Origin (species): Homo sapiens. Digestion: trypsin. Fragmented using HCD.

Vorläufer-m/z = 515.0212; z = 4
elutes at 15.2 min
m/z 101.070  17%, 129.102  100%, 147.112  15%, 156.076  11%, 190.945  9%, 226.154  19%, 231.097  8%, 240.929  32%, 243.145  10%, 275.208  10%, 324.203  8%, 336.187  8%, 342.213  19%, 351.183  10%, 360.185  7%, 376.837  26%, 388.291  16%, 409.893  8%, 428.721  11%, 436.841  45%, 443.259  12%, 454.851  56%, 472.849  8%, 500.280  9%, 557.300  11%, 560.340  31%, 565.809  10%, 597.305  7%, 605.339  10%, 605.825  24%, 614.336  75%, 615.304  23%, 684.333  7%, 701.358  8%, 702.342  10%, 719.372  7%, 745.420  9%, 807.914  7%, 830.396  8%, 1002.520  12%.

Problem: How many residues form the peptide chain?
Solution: Length: 20 residues.

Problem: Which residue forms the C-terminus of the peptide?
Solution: The residue is lysine (K).

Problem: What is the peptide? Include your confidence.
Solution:
1. GGKVTGDSQPKEQGQGDLKK: very high, 99%

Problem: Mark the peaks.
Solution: 129.102 = y1-H2O | 614.336 = y11 2+ | 560.340 = y5 | 605.825 = y11-NH3 2+ | 615.304 = b7 | 226.154 = internal PK | 342.213 = b4 | 101.070 = Imm-Q | 388.291 = y3 | 147.112 = y1 | 1002.520 = y9 | 443.259 = b5 | 557.300 = y10-NH3 2+ | 243.145 = b3 | 702.342 = b8 | 565.809 = y10 2+ | 605.339 = y11-H2O 2+ | 275.208 = y2 | 745.420 = y7 | 500.280 = b6 | 409.893 = y11 3+ | 324.203 = b4-H2O | 830.396 = b9 | 336.187 = y6-NH3 2+ | 807.914 = y15 2+ | 684.333 = b8-H2O | 597.305 = b7-H2O

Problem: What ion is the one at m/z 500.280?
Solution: What appears at m/z 500.280 is b6, namely the first 6 residues (GGKVTG), charge 1+.

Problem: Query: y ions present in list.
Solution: y1, y2, y3, y5, y7, y9, y10, y11 and y15.